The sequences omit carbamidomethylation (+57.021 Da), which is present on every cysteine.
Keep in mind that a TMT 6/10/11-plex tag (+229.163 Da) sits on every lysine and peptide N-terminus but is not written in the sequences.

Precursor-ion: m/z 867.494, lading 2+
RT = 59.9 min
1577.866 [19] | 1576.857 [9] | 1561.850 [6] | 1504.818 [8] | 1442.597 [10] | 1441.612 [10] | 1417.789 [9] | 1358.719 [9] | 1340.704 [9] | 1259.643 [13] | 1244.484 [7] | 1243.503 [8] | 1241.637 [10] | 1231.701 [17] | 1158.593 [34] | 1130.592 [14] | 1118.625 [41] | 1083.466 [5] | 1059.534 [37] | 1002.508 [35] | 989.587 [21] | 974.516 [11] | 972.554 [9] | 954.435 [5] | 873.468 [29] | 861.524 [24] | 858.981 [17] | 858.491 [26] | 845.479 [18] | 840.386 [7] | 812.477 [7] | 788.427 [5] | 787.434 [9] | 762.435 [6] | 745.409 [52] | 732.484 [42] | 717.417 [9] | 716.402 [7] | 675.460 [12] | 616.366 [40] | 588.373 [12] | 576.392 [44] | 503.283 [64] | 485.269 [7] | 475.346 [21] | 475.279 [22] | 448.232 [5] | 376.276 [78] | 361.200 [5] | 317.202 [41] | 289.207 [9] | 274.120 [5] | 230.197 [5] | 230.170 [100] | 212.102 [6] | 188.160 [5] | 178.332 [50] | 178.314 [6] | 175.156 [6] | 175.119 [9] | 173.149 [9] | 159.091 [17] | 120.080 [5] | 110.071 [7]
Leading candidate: SWIEQEGVTVK
How sure: 0.99
Modifications: only the fixed ones
Monoisotopic mass: 1732.9765 Da
Intensity explained: 75%
Backbone bonds with an ion: 10 of 10
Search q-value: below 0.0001
Observed mass: 1732.973 Da
Fragment ions: 230.170: whole tag, 376.276: y1, 503.283: b2, 745.409: b4, 576.392: y3, 732.484: y5, 317.202: b1, 1118.625: y8, 616.366: b3, 1059.534: b7, 1002.508: b6, 1158.593: b8, 873.468: b5, 858.491: precursor-18^2+, 861.524: y6, 989.587: y7, 475.346: y2, 1231.701: y9, 858.981: precursor-17^2+, 159.091: Imm-W, 1259.643: b9, 588.373: a3, 675.460: y4, 974.516: a6, 1241.637: b9-18, 1358.719: b10, 1417.789: y10, 289.207: a1, 1340.704: b10-18, 717.417: a4, 972.554: y7-17, 485.269: b2-18

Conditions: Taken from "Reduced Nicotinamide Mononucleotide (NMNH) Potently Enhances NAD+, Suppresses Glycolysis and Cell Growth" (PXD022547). The sample is from Homo sapiens. Conditions of this sample: material: cultured cells. Digested with trypsin. Setup: Orbitrap Fusion Lumos, HCD.